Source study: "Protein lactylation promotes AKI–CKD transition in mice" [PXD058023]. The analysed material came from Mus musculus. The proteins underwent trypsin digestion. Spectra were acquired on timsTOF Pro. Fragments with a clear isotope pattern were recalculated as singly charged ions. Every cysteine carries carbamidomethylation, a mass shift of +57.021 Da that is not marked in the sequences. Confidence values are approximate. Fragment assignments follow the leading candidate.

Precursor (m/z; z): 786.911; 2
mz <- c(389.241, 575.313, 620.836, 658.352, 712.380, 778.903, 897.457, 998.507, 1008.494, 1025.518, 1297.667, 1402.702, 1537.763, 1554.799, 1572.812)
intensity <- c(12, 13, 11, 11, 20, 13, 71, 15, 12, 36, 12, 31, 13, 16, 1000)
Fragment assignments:
m/z 389.241: y3
m/z 575.313: y4
m/z 658.352: b5-H2O
m/z 712.380: y5
m/z 897.457: y7
m/z 998.507: b8
m/z 1008.494: y8-NH3
m/z 1025.518: y8
m/z 1297.667: b10
m/z 1402.702: y10
m/z 1572.812: parent
Sequences that fit:
  GLYK(+86.04)QGQHWLEK [probable]
Calculated monoisotopic mass: 1571.8096 Da; Backbone bonds with an ion: 7 of 11; Protein: Signal peptidase complex catalytic subunit SEC11A (Sec11a, Q9R0P6); Residues: 124-135; Protein's organism: Mus musculus; Neutral mass: 1571.807 Da; Residues the ladder does not order: G1-L2, Y3-K4, G6-Q7, E11-K12